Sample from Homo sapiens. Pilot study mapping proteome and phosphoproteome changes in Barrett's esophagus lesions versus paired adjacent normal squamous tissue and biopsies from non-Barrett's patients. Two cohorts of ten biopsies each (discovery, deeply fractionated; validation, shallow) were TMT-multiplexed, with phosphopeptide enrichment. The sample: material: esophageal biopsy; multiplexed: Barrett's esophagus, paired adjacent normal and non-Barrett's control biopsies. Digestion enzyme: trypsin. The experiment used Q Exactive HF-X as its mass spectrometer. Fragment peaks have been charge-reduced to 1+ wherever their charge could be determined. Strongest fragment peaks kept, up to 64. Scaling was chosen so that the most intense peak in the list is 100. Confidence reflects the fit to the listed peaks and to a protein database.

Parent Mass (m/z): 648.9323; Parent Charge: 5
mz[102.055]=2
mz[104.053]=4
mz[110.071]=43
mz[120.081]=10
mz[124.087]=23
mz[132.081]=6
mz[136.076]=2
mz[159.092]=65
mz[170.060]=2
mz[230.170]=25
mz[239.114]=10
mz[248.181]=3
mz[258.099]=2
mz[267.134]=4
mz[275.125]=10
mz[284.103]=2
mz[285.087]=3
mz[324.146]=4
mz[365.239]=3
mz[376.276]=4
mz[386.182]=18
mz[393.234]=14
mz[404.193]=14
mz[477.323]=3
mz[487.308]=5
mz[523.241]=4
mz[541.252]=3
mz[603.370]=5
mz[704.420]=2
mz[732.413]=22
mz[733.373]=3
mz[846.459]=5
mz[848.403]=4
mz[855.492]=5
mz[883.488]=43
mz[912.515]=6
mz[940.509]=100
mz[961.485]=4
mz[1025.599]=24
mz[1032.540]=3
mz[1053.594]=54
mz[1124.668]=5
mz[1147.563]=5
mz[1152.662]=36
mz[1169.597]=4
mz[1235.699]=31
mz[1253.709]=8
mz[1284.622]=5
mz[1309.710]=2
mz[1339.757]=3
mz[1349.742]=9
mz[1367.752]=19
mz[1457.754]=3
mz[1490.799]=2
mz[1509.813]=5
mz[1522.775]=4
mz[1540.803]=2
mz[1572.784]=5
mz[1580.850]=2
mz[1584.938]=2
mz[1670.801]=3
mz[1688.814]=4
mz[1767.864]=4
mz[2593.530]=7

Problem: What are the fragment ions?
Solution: 267.134: y2; 404.193: y3; 541.252: y4; 1457.754: y9; 1572.784: y10; 393.234: b1; 603.370: b3; 732.413: b4; 1152.662: b8; 1253.709: b9; 1367.752: b10; 386.182: y3-18; 523.241: y4-18; 1235.699: b9-18; 1349.742: b10-18; 365.239: a1; 704.420: a4; 1124.668: a8; 1339.757: a10; 239.114: HT internal; 275.125: HH internal; 324.146: WH internal; 487.308: EK(+229.16) internal; 733.373: DMEK(+229.16) internal; 102.055: imm. E; 104.053: imm. M; 110.071: imm. H; 120.081: imm. F; 136.076: imm. Y; 159.092: imm. W; 230.170: cleaved tag

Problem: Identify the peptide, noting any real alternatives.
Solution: (+229.16)-YPIEHGIITNWDDMEK(+229.16)IWHHTF
Certainty: 99%
Not ruled out: n/a

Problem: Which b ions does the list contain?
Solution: b1, b3, b4, b8, b9 and b10.